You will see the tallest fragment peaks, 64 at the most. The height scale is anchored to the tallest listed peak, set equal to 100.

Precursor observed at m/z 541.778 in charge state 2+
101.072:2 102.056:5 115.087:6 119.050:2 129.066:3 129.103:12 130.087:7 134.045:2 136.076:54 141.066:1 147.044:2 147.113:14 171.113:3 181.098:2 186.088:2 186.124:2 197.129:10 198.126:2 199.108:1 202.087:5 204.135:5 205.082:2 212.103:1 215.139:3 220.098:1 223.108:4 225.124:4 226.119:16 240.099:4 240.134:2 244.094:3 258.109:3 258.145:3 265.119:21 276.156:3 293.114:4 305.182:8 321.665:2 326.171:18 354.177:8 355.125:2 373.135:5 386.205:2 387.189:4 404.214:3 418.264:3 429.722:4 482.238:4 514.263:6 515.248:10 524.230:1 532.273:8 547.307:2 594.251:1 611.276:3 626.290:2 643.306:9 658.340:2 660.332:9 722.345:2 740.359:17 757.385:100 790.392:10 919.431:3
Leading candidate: [Gln->pyro-Glu]-QITPQQQEK [0.99]
Theoretical neutral mass: 1081.5404 Da
Cleavages seen: 7 of 8
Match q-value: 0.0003
Protein match: DNA-dependent protein kinase catalytic subunit (PRKDC, P78527)
Taxon: Homo sapiens
Precursor neutral mass: 1081.541 Da
Order taken from the database: Q1-I2
Peak annotations:
101.072 2 imm(Q)
102.056 5 imm(E)
115.087 6 ?
119.050 2 ?
129.066 3 ?
129.103 12 y1-18
130.087 7 y1-17
134.045 2 ?
136.076 54 ?
141.066 1 ?
147.044 2 ?
147.113 14 y1
171.113 3 internal TP-28
181.098 2 internal TP-18
186.088 2 ?
186.124 2 ?
197.129 10 a2
198.126 2 internal PQ-28
199.108 1 internal TP
202.087 5 ?
204.135 5 ?
205.082 2 ?
212.103 1 ?
215.139 3 internal IT
220.098 1 ?
223.108 4 ?
225.124 4 b2
226.119 16 internal PQ
240.099 4 internal QE-18
240.134 2 ?
244.094 3 ?
258.109 3 internal QE
258.145 3 y2-18
265.119 21 ?
276.156 3 y2
293.114 4 ?
305.182 8 ?
321.665 2 y5-18^2
326.171 18 b3
354.177 8 internal PQQ
355.125 2 ?
373.135 5 ?
386.205 2 y3-18
387.189 4 y3-17
404.214 3 y3
418.264 3 ?
429.722 4 y7^2
482.238 4 internal PQQQ
514.263 6 y4-18
515.248 10 y4-17
524.230 1 ?
532.273 8 y4
547.307 2 ?
594.251 1 ?
611.276 3 internal PQQQE
626.290 2 ?
643.306 9 y5-17
658.340 2 ?
660.332 9 y5
722.345 2 ?
740.359 17 y6-17
757.385 100 y6
790.392 10 ?
919.431 3 ?

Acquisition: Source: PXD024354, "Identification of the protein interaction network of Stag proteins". The sample was obtained from Homo sapiens. Recorded for this sample: strain: HCT116 RAD21-mAID-mClover OsTIR1; material: chromatin-bound protein immunoprecipitate. Enzyme: trypsin. What were the spectra measured on? Q Exactive. The peak lists were processed by MaxQuant, which moves fragments of known charge to their 1+ m/z.